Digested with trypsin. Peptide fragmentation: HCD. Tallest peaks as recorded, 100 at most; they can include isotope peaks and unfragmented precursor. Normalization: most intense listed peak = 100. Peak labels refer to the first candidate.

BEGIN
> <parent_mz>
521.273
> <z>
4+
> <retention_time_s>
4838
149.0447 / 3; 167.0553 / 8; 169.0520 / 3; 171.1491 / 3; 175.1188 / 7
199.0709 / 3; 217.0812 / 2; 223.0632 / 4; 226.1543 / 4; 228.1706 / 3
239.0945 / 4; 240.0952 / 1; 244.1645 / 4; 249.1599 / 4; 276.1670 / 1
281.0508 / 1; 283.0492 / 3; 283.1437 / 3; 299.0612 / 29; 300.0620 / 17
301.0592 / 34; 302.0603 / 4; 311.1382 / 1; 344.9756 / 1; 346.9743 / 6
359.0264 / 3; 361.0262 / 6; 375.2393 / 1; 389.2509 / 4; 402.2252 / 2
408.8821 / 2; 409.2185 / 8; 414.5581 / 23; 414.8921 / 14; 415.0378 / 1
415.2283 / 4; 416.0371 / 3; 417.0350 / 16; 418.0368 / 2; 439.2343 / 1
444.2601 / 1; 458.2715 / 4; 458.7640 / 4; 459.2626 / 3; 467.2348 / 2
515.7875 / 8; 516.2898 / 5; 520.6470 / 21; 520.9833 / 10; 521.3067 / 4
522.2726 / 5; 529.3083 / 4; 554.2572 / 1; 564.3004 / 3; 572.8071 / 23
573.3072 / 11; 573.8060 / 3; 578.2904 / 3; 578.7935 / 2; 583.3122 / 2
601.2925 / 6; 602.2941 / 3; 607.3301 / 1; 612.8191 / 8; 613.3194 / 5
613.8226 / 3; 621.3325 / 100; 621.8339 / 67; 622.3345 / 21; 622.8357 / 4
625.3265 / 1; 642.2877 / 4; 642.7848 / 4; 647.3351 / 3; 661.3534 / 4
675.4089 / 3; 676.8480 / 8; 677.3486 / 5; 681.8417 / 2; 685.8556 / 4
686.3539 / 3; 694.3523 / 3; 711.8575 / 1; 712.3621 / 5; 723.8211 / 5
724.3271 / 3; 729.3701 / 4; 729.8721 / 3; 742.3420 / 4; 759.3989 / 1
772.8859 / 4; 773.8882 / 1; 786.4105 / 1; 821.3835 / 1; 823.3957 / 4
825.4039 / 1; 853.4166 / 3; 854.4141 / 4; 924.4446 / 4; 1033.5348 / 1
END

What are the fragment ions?
175.12 -> y1; 276.17 -> y2; 389.25 -> y3; 647.34 -> y5; 402.23 -> y6²⁺; 458.76 -> y7²⁺; 515.79 -> y8²⁺; 572.81 -> y9²⁺; 621.33 -> y10²⁺; 414.56 -> y10³⁺; 685.86 -> y11²⁺; 729.37 -> y12²⁺; 772.89 -> y13²⁺; 854.41 -> y14²⁺; 228.17 -> b2; 375.24 -> b3; 712.36 -> b6; 786.41 -> y6-NH3; 612.82 -> y10-NH3²⁺; 676.85 -> y11-H2O²⁺; 607.33 -> b5-H2O; 694.35 -> b6-H2O; 823.40 -> b7-H2O; 199.07 -> int(SE-H2O); 217.08 -> int(SE); 283.14 -> int(FY-CO); 311.14 -> int(FY); 439.23 -> int(KFY); 414.89 -> y10³⁺ M+1; 415.23 -> y10³⁺ M+2; 459.26 -> y7²⁺ M+1; 516.29 -> y8²⁺ M+1; 573.31 -> y9²⁺ M+1; 573.81 -> y9²⁺ M+2; 613.32 -> y10-NH3²⁺ M+1; 613.82 -> y10-NH3²⁺ M+2; 621.83 -> y10²⁺ M+1; 622.33 -> y10²⁺ M+2; 622.84 -> y10²⁺ M+3; 677.35 -> y11-H2O²⁺ M+1; 686.35 -> y11²⁺ M+1; 729.87 -> y12²⁺ M+1

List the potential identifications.
VKFYSSEPNNLREELTR
Probability: 0.99

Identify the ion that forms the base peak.
The signal at m/z 621.3325 is annotated y10²⁺: the last 10 residues (PNNLREELTR), charge 2+.

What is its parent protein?
Band 4.1-like protein 5 (EPB41L5, Q9HCM4), residues 120 to 136.

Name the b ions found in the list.
b2, b3 and b6.

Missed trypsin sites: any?
2 in total, after K2 and R12.